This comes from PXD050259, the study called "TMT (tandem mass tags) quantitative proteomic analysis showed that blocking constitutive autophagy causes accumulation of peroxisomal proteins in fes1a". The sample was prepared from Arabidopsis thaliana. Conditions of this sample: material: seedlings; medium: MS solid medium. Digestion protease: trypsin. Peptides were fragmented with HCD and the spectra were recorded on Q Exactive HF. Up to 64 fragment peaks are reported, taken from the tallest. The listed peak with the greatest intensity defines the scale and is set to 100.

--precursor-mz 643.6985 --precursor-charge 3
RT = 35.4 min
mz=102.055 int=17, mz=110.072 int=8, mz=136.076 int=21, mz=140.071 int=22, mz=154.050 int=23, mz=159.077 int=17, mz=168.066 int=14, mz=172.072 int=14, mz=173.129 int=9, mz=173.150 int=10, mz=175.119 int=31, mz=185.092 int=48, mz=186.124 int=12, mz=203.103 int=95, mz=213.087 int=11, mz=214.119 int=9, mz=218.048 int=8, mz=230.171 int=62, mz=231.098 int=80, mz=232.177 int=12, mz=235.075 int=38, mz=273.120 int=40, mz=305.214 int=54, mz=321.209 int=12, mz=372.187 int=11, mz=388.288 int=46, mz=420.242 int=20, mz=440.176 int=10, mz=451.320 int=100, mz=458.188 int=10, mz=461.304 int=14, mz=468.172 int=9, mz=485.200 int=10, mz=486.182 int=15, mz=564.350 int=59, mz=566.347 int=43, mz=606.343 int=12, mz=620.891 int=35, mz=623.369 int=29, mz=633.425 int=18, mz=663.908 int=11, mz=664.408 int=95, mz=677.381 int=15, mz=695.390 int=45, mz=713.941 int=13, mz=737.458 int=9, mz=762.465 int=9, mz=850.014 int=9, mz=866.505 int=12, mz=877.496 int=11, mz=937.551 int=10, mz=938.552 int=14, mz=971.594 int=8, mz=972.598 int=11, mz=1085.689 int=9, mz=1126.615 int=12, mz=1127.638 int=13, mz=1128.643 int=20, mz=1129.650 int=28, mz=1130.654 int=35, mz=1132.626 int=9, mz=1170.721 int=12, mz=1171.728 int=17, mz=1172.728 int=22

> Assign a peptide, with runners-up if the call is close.
TETGNVSLK(tmtpro)EDK(tmtpro)
Confidence: firm, 99%

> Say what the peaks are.
451.320 = y1+; 664.408 = y6++; 203.103 = a2+; 231.098 = b2+; 564.350 = y4++; 305.214 = whole tag; 695.390 = y3+; 566.347 = y2+; 273.120 = internal TGN; 620.891 = y5++; 633.425 = internal SLK(tmtpro); 102.055 = Imm-E; 159.077 = internal TG; 486.182 = b5-NH3+; 677.381 = y3-H2O+; 172.072 = internal GN; 713.941 = y7++; 186.124 = internal NV-CO; 213.087 = b2-H2O+; 372.187 = internal TGNV; 485.200 = b5-H2O+; 762.465 = internal SLK(tmtpro)E; 214.119 = internal NV